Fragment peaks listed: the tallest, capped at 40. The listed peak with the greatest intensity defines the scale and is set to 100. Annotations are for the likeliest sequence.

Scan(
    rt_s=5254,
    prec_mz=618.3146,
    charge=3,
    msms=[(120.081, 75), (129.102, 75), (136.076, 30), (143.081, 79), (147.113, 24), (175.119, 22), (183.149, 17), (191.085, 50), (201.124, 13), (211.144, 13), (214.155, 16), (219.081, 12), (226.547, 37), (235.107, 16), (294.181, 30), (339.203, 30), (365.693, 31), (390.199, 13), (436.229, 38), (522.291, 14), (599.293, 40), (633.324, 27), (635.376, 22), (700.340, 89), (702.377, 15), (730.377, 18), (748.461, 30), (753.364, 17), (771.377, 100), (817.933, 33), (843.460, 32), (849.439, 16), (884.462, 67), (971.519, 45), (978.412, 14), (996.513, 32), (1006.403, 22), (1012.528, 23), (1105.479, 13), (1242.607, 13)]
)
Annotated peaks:
147.113 → y1 +K
294.181 → y2 +F
522.291 → y4 +EV
635.376 → y5 +I
748.461 → y6 +I
817.933 → y14²⁺
219.081 → b2 +SM
1006.403 → b9
1105.479 → b10 +V
129.102 → y1-H2O
771.377 → b14-H2O²⁺
191.085 → a2
978.412 → a9
120.081 → imm. F
Proposed sequence: SMDDRIGC[Carbamidomethyl]AVIIEVFK
Reliability: 90%
Modifications: carbamidomethylation on C8
Share of listed intensity explained: 39%
Source protein: Peptidase family protein (Ferpe_1936, H9UEP2)
Residues: 167-182
Protein's organism: Fervidobacterium pennivorans
Measured neutral mass: 1851.922 Da
Order not fixed by the main ion series: S1-M2, D3-A9, E13-V14
Probably co-isolated: LKDFEPLQIATYFNR (3+, m/z 618.99): y1 175.119, y3 436.229, y4 599.293, b5 633.324, y5 700.340, b6 730.377, b7 843.460, y7 884.462, b8 971.519, y8 1012.528

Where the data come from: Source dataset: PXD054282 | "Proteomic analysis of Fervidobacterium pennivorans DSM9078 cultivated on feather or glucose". The origin of the sample is Fervidobacterium pennivorans DSM 9078. The sample: strain: DSM 9078; genome: CP003260. The sample was digested using trypsin. MS used: Orbitrap Exploris 480.